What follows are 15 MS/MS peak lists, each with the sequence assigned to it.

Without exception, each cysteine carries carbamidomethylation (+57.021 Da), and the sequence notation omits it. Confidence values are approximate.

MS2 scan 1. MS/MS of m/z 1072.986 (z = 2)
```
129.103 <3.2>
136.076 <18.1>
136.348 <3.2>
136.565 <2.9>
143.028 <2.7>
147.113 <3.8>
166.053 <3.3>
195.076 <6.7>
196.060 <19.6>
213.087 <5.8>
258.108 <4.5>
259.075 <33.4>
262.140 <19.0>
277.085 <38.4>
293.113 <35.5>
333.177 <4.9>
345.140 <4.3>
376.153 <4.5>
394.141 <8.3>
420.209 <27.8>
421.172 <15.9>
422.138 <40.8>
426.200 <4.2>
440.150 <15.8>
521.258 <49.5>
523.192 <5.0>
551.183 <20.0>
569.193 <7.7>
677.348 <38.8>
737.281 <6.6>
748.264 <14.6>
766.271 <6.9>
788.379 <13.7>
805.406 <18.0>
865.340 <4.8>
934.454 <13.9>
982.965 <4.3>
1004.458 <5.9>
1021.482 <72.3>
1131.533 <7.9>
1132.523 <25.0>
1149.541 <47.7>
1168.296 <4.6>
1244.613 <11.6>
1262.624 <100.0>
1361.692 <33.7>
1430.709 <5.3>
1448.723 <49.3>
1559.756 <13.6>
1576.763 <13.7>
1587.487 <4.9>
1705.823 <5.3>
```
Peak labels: y1 = 147.113, y2 = 262.140, y3 = 333.177, y4 = 420.209, y5 = 521.258, y7 = 677.348, y8 = 805.406, y9 = 934.454, y10 = 1021.482, y11 = 1149.541, y12 = 1262.624, y13 = 1361.692, y14 = 1448.723, y16 = 1705.823, b2 = 277.085, b3 = 440.150, b4 = 569.193, y1-H2O = 129.103, y8-NH3 = 788.379, y10-NH3 = 1004.458, y11-H2O = 1131.533, y11-NH3 = 1132.523, y12-H2O = 1244.613, y14-H2O = 1430.709, y15-NH3 = 1559.756, b2-CH4SO = 213.087, b2-H2O = 259.075, b3-CH4SO = 376.153, b3-H2O = 422.138, b4-H2O = 551.183, b6-H2O = 766.271, b7-H2O = 865.340, internal EQ = 258.108, internal YE = 293.113, internal EQS = 345.140, internal YEQ = 421.172, immonium Y = 136.076
Match: EM(+15.99)YEQSVLQSEQGVTSADK - 0.99
Stretches of unproven order: E1-M2, G13-V14

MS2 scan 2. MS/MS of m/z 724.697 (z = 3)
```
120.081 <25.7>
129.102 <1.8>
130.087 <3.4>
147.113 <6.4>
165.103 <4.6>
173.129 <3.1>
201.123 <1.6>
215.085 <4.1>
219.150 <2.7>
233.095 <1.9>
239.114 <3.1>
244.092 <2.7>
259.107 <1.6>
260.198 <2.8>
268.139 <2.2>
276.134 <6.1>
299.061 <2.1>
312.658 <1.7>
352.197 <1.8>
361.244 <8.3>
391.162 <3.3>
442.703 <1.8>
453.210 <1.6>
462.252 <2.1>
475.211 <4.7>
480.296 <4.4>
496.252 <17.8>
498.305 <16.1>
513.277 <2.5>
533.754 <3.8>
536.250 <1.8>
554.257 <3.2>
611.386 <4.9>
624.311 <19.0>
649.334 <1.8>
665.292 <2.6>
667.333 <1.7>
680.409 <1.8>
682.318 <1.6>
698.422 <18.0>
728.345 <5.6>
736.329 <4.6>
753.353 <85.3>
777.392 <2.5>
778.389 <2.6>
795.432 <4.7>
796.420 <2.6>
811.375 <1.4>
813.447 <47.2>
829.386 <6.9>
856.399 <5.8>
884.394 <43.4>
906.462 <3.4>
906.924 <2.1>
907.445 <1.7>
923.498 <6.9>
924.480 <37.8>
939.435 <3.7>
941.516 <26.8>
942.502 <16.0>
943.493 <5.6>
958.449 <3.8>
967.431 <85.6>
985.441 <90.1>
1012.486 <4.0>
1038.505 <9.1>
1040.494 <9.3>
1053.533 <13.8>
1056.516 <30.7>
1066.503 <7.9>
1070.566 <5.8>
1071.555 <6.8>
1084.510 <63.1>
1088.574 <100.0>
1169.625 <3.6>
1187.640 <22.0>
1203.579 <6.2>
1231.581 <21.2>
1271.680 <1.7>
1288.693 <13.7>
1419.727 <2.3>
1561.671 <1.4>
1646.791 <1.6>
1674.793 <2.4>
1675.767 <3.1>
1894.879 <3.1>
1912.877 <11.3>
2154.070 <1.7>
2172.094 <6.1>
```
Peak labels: y1 = 147.113, y2 = 260.198, y3 = 361.244, y4 = 498.305, y5 = 611.386, y6 = 698.422, y7 = 813.447, y8 = 941.516, y9 = 1088.574, y10 = 1187.640, y11 = 1288.693, y12 = 1419.727, b2 = 268.139, b4 = 496.252, b5 = 624.311, b5^2 = 312.658, b6 = 753.353, b7 = 884.394, b7^2 = 442.703, b8 = 985.441, b9 = 1084.510, b10 = 1231.581, b14 = 1674.793, b16 = 1912.877, y1-H2O = 129.102, y1-NH3 = 130.087, y4-H2O = 480.296, y6-H2O = 680.409, y7-H2O = 795.432, y7-NH3 = 796.420, y8-H2O = 923.498, y8-NH3 = 924.480, y8-H2O^2 = 462.252, y9-H2O = 1070.566, y9-NH3 = 1071.555, y10-H2O = 1169.625, b6-NH3 = 736.329, b8-H2O = 967.431, b9-H2O = 1066.503, b9-H2O^2 = 533.754, b14-NH3^2 = 829.386, b16-H2O = 1894.879, a7 = 856.399, a9 = 1056.516, a10 = 1203.579, a14 = 1646.791, internal TV-CO = 173.129, internal TV = 201.123, internal MT-H2O = 215.085, internal MT = 233.095, internal HT = 239.114, internal DQ = 244.092, internal FQ = 276.134, internal LHT = 352.197, internal FQD = 391.162, internal DSLH = 453.210, internal RLDQ = 513.277, immonium F = 120.081
Match: (-17.03)-QRLDQEMTVFQDSLHTLK - 0.99
Stretches of unproven order: Q1-R2, L3-D4

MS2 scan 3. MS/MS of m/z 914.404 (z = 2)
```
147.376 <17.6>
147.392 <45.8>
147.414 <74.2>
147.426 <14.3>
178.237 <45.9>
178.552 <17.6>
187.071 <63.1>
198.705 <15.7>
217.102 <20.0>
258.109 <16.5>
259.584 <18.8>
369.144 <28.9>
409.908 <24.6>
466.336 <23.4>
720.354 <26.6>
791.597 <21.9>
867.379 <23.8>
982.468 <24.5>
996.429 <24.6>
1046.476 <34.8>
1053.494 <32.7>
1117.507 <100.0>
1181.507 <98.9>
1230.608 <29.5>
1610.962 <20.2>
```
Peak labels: y6 = 720.354, y7 = 867.379, y8 = 996.429, y10 = 1181.507, b3 = 258.109, y9-CH4SO = 1046.476, y10-CH4SO = 1117.507, b4-H2O = 369.144
Match: EAGEFLANEM(+15.99)GQM(+15.99)VNR - 0.90
Stretches of unproven order: E1-G3, E4-L6, A7-N8, G11-R16

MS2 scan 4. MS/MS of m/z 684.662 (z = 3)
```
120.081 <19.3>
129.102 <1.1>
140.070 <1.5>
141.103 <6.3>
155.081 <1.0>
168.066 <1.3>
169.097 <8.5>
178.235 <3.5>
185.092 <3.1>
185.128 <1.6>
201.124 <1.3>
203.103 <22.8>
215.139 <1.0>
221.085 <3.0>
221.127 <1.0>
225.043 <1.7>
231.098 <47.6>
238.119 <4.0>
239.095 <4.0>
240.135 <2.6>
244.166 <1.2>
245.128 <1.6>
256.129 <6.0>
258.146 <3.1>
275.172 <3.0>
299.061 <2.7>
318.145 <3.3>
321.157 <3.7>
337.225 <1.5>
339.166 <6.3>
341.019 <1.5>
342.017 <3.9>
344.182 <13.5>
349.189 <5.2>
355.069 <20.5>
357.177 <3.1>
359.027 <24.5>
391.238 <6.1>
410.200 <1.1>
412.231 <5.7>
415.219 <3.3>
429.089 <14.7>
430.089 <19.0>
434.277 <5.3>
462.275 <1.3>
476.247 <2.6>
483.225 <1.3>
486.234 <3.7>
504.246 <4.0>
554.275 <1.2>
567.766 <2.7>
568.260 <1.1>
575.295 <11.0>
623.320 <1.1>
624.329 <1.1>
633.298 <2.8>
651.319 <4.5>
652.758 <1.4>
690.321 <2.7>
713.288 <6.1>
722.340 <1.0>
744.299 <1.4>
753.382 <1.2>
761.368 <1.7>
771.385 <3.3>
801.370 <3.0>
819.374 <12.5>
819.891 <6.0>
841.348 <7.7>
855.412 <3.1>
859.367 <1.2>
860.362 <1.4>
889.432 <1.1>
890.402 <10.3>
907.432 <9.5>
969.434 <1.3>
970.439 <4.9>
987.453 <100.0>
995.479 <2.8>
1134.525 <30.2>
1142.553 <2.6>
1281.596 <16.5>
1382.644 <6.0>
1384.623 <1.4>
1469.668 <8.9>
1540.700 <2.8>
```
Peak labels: y2 = 275.172, y3 = 412.231, y4 = 575.295, y5 = 690.321, y7 = 890.402, y8 = 987.453, y9 = 1134.525, y9^2 = 567.766, y10 = 1281.596, y11 = 1382.644, y12 = 1469.668, y13 = 1540.700, b2 = 231.098, b3 = 344.182, b4 = 415.219, b8 = 771.385, y1-H2O = 129.102, y2-NH3 = 258.146, b8-H2O = 753.382, a2 = 203.103, internal AP-CO = 141.103, internal AP = 169.097, internal IA = 185.128, internal PAS-H2O = 238.119, internal APA = 240.135, internal FP = 245.128, internal PAS = 256.129, internal PAST = 357.177, internal STFF = 483.225, internal PASTF = 504.246, internal PASTFF = 651.319, internal PAEDYH = 713.288, immonium F = 120.081
Match: TEIAPASTFFPAEDYHQK - 0.98
Stretches of unproven order: T1-E2, A12-E13, Q17-K18

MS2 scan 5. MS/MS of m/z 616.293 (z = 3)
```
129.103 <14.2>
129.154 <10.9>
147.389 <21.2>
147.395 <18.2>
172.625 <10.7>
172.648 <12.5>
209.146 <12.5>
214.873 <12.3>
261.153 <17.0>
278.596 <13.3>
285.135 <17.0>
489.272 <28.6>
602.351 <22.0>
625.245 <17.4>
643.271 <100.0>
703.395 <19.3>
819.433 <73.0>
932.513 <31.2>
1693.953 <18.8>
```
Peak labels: y2 = 261.153, y4 = 489.272, y5 = 602.351, y6 = 703.395, b6 = 643.271, y1-H2O = 129.103, b6-H2O = 625.245
Match: TSHTTDPSSETTIDLNK - 0.90
Stretches of unproven order: T1-D6, P7-T11, D14-L15, N16-K17

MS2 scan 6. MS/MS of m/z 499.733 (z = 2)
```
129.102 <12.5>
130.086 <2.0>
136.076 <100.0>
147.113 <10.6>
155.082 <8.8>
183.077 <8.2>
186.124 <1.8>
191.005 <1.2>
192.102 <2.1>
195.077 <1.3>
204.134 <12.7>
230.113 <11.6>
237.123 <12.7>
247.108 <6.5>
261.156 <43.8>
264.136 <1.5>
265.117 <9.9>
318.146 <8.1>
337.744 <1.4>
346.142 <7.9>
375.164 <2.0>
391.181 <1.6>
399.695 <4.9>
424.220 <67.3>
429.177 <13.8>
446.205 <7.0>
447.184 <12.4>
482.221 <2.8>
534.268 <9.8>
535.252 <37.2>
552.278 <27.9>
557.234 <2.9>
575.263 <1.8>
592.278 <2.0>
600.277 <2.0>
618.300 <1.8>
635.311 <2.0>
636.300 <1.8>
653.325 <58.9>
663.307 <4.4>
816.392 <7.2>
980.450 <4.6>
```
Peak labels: y1 = 147.113, y2 = 204.134, y3 = 261.156, y4 = 424.220, y5 = 552.278, y6 = 653.325, y7 = 816.392, b2 = 183.077, b3 = 346.142, b4 = 447.184, y1-H2O = 129.102, y1-NH3 = 130.086, y2-H2O = 186.124, y5-NH3 = 535.252, y6-H2O = 635.311, y6-NH3 = 636.300, y7-H2O^2 = 399.695, b4-H2O = 429.177, b5-H2O = 557.234, a2 = 155.082, a3 = 318.146, internal TQ = 230.113, internal YT-CO = 237.123, internal YT-H2O = 247.108, internal YT = 265.117, immonium Y = 136.076
Match: (-17.03)-QAYTQYGGK - 0.99
Stretches of unproven order: Q1-A2

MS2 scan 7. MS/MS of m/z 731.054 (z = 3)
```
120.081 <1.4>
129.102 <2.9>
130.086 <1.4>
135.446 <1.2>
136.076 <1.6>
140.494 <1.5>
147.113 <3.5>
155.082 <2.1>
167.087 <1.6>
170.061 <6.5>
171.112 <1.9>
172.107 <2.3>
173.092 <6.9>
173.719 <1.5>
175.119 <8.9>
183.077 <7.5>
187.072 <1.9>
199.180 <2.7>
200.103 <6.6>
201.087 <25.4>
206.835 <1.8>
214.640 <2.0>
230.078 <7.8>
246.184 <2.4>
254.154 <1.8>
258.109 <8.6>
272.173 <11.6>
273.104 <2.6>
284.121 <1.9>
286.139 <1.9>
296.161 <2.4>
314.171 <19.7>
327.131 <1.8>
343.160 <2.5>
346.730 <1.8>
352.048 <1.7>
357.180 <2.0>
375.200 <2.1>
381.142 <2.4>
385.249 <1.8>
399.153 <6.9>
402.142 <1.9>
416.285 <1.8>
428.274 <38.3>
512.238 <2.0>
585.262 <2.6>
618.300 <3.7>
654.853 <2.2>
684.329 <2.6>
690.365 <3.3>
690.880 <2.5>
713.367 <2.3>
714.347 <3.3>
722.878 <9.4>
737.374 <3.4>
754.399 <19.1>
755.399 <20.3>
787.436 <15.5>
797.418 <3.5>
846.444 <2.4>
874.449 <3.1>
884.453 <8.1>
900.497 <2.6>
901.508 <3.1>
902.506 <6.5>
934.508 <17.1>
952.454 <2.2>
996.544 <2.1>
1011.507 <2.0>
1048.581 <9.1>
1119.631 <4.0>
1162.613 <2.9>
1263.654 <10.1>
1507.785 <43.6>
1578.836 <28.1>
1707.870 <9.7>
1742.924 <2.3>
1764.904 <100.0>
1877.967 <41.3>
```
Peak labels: y1 = 175.119, y3 = 428.274, y3^2 = 214.640, y6 = 754.399, y12^2 = 654.853, y13^2 = 690.365, y14 = 1507.785, y15 = 1578.836, y16 = 1707.870, y17 = 1764.904, y18 = 1877.967, b2 = 201.087, b3 = 314.171, b11 = 1011.507, y6-NH3 = 737.374, y17-NH3^2 = 874.449, b2-H2O = 183.077, b3-H2O = 296.161, a2 = 173.092, internal LG = 171.112, internal AQ-CO = 172.107, internal GE = 187.072, internal AQ = 200.103, internal ND = 230.078, internal GEA = 258.109, internal DPN = 327.131
Match: EALLGEAQAGAVIVDPNDPRR - 0.99
Stretches of unproven order: E1-A2, G10-A11, V12-D15, P16-D18, P19-R20

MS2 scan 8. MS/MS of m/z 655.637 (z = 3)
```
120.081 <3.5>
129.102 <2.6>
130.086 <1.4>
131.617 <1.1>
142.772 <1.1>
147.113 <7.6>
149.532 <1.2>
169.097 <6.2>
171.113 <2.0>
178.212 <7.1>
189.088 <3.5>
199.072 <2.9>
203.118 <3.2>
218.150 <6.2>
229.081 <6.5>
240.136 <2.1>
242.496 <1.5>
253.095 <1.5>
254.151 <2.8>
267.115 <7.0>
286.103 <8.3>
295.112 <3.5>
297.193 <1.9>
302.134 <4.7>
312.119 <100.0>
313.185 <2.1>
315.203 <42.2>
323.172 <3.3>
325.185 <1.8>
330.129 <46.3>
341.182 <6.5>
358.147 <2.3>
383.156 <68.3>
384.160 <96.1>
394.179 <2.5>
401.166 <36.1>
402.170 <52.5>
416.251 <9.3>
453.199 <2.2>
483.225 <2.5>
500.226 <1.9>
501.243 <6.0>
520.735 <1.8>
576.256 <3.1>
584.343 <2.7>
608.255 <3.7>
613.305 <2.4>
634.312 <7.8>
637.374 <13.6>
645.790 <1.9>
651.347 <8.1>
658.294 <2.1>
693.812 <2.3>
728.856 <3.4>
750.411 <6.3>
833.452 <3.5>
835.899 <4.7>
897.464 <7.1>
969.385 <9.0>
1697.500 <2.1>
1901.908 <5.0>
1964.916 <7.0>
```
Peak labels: y1 = 147.113, y2 = 218.150, y6 = 651.347, y7 = 750.411, y8 = 897.464, y13^2 = 728.856, y15^2 = 835.899, b2 = 295.112, b3 = 394.179, b8 = 969.385, b10^2 = 608.255, y1-H2O = 129.102, y1-NH3 = 130.086, y6-NH3 = 634.312, y8-CH4SO = 833.452, a2 = 267.115, immonium F = 120.081
Match: M(+15.99)FVDHGHEVM(+15.99)VAQSFAK - 0.90
Stretches of unproven order: M1-F2, H5-E8, A12-F15

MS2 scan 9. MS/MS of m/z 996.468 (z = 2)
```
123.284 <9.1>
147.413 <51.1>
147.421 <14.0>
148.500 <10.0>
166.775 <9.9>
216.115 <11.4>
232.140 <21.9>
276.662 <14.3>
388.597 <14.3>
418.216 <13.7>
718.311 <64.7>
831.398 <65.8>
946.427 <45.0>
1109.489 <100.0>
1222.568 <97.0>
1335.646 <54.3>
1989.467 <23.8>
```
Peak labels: y2 = 232.140, y7 = 718.311, y8 = 831.398, y9 = 946.427, y10 = 1109.489, y11 = 1222.568, y12 = 1335.646
Match: LDAGNGEIIYDIGQGEDGR - 0.90
Stretches of unproven order: L1-E7, G13-D17, G18-R19

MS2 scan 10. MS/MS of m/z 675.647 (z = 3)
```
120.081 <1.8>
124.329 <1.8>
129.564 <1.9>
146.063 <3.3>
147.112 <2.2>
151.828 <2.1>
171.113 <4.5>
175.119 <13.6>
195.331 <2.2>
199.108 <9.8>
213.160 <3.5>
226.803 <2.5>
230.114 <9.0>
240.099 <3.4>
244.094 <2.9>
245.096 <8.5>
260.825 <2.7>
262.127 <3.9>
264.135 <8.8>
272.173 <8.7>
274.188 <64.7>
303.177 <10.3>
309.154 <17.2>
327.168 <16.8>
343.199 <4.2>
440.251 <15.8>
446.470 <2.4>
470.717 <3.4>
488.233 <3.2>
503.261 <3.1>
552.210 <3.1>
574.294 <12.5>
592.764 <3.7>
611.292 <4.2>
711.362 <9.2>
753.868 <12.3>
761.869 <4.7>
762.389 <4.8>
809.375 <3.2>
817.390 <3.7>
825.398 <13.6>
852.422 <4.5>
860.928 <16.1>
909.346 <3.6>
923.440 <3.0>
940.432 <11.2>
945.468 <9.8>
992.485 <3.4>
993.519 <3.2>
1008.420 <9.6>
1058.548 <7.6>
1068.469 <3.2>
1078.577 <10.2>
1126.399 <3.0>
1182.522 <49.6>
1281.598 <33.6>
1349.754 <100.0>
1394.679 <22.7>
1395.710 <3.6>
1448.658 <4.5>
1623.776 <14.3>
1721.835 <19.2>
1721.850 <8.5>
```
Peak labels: y1 = 175.119, y2 = 274.188, y4 = 503.261, y5 = 574.294, y6 = 711.362, y7 = 825.398, y8 = 940.432, y8^2 = 470.717, y9 = 1068.469, y10 = 1182.522, y11 = 1281.598, y12 = 1394.679, y13^2 = 761.869, y14 = 1623.776, y15^2 = 860.928, y15-NH3^2 = 852.422, a1 = 146.063, internal PT-CO = 171.113, internal PT = 199.108, internal LV = 213.160, internal TQ = 230.114, internal QD = 244.094, internal PTQ-H2O = 309.154, internal PTQ = 327.168, internal TQL = 343.199, internal PTQL = 440.251
Match: (+42.01)-MMPTQLVNQDNHANDVR - 0.99
Stretches of unproven order: M1-M2, N14-D15

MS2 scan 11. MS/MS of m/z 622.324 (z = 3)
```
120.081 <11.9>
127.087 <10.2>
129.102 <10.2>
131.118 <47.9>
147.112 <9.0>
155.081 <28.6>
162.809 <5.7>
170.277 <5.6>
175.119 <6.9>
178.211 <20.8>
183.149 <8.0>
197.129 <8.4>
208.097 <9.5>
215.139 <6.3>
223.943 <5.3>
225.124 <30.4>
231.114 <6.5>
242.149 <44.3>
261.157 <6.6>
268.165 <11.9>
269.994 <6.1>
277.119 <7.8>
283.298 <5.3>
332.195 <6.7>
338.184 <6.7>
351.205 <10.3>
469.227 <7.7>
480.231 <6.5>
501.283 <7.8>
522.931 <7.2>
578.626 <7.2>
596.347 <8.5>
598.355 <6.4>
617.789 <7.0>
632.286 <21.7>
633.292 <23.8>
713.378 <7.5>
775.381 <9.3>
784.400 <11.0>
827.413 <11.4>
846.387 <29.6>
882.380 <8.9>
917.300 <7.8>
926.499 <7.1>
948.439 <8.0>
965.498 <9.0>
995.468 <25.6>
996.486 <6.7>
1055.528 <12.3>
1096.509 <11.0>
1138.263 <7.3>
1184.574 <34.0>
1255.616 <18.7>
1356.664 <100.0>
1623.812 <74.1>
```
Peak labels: y1 = 147.112, y2 = 261.157, y3 = 332.195, y6 = 713.378, y7 = 827.413, y8 = 926.499, y9 = 1055.528, y10 = 1184.574, y11 = 1255.616, y12 = 1356.664, y15 = 1623.812, b2 = 242.149, y1-H2O = 129.102, y14-NH3^2 = 775.381, b2-NH3 = 225.124, internal GP-CO = 127.087, internal GP = 155.081, internal IT-H2O = 197.129, internal IT = 215.139, internal GPI = 268.165
Match: LQGPITAEEVNHMLANK - 0.99
Stretches of unproven order: L1-Q2, G3-I5, H12-L14

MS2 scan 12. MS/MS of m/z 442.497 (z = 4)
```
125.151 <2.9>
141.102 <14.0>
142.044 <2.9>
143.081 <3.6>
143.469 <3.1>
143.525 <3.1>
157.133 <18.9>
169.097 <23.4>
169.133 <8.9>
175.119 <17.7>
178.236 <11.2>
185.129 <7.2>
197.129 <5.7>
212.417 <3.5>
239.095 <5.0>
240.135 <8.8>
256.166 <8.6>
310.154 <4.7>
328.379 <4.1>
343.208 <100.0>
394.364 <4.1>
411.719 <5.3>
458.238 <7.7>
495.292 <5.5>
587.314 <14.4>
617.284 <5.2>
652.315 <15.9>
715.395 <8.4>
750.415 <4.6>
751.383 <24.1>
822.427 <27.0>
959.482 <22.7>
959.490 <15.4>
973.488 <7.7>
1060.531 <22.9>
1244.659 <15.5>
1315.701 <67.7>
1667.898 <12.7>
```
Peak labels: y1 = 175.119, y3 = 343.208, y4 = 458.238, y6 = 652.315, y7 = 751.383, y8 = 822.427, y8^2 = 411.719, y9 = 959.482, y10 = 1060.531, y11^2 = 587.314, y12 = 1244.659, y13 = 1315.701, y15^2 = 750.415, y17 = 1667.898, b2 = 197.129, a2 = 169.133, internal PA-CO = 141.102, internal AA = 143.081, internal AL-CO = 157.133, internal PA = 169.097, internal AL = 185.129, internal PAA = 240.135, internal AAL = 256.166, internal THA = 310.154, internal PAALAA = 495.292
Match: VPAALAALTHAVGHDPAR - 0.99
Stretches of unproven order: A4-L5, G13-H14, P16-A17

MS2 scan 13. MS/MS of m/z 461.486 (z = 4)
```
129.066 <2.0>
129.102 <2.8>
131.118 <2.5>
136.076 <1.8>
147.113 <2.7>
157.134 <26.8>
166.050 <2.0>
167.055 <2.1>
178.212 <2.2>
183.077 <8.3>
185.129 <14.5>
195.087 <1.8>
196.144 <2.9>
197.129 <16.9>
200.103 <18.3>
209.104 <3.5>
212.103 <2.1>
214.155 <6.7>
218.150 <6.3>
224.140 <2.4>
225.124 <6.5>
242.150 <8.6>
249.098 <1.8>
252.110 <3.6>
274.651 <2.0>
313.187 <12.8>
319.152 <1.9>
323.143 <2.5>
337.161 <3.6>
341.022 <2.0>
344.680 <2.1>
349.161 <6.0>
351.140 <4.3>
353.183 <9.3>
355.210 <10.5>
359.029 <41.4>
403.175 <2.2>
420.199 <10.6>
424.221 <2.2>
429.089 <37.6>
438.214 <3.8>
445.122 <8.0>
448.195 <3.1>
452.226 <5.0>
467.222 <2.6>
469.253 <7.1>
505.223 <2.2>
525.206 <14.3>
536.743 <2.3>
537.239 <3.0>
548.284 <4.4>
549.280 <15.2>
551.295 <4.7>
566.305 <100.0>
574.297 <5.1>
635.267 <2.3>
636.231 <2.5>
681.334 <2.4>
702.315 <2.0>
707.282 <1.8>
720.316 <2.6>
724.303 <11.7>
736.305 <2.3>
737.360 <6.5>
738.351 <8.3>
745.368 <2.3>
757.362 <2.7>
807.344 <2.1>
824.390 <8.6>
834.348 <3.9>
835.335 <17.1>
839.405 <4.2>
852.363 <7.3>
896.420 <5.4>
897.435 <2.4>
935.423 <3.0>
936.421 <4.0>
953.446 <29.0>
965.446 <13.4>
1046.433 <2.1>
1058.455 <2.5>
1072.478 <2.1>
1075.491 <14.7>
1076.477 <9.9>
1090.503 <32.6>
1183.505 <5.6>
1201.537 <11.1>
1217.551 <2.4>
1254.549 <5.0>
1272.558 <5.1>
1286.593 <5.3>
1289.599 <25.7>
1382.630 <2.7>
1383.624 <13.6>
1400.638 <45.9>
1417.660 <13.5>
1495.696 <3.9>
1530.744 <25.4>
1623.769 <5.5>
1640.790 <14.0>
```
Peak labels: y1 = 147.113, y2 = 218.150, y3 = 355.210, y4 = 469.253, y5 = 566.305, y6 = 681.334, y7 = 738.351, y8 = 839.405, y9 = 896.420, y10 = 953.446, y11 = 1090.503, y13 = 1289.599, y14 = 1417.660, y15 = 1530.744, b2 = 185.129, b3 = 313.187, y1-H2O = 129.102, y4-NH3 = 452.226, y5-NH3 = 549.280, y10-NH3 = 936.421, y11-NH3^2 = 537.239, y12-NH3 = 1201.537, y14-NH3 = 1400.638, y15-NH3^2 = 757.362, y16-H2O = 1640.790, a2 = 157.134, internal HG = 195.087, internal AQ = 200.103, internal HA = 209.104, internal PN = 212.103, internal QL-CO = 214.155, internal QL = 242.150, internal NH = 252.110, internal AQH = 337.161, internal PNH = 349.161, internal PNHA = 420.199
Match: LAQLQAQHGGTGDPNHAK - 0.99
Stretches of unproven order: L1-A2, A6-Q7

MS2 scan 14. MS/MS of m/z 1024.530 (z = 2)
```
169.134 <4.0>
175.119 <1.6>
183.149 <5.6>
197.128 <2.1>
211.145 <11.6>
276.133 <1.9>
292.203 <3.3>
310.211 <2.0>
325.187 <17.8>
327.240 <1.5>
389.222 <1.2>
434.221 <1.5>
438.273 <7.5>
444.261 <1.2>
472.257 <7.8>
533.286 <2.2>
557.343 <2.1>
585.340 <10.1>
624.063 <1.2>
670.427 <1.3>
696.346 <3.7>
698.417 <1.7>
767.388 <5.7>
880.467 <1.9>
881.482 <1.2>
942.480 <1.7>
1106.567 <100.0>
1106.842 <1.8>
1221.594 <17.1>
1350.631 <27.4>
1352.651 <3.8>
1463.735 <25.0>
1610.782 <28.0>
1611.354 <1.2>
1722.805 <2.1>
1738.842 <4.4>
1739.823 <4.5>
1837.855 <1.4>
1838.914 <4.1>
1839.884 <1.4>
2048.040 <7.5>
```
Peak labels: y1 = 175.119, y3 = 434.221, y4 = 533.286, y5 = 696.346, y6 = 767.388, y7 = 880.467, y9 = 1106.567, y10 = 1221.594, y11 = 1350.631, y12 = 1463.735, y13 = 1610.782, y14 = 1738.842, b2 = 211.145, b3 = 310.211, b4 = 438.273, b5 = 585.340, b6 = 698.417, b8 = 942.480, b3-H2O = 292.203, a2 = 183.149, a5 = 557.343, a6 = 670.427, p = 2048.040, internal PV-CO = 169.134, internal PV = 197.128, internal QF = 276.133, internal PVQ = 325.187, internal PVQF = 472.257
Match: LPVQFIEDPELAYVMQR - 0.99
Stretches of unproven order: L1-P2, P9-E10, M15-Q16

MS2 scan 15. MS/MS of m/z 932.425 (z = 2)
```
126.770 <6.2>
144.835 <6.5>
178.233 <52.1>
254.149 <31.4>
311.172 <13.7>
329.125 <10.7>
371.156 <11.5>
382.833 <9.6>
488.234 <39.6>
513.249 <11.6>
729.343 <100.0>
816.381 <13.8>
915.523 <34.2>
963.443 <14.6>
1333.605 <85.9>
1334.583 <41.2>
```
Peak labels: y4 = 488.234, y7 = 729.343, y8 = 816.381, y9 = 963.443, y13 = 1333.605, b3-H2O = 254.149, b6-H2O = 513.249, internal PTGD = 371.156
Match: ASIAGMPTGDFSPGSPDEK - 0.90
Stretches of unproven order: A1-M6, P7-D10, P13-S15, P16-K19

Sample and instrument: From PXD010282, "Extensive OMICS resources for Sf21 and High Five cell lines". Species in the dataset: Spodoptera frugiperda and Trichoplusia ni. Proteins were subjected to digestion with trypsin. Fragment peaks have been charge-reduced to 1+ wherever their charge could be determined.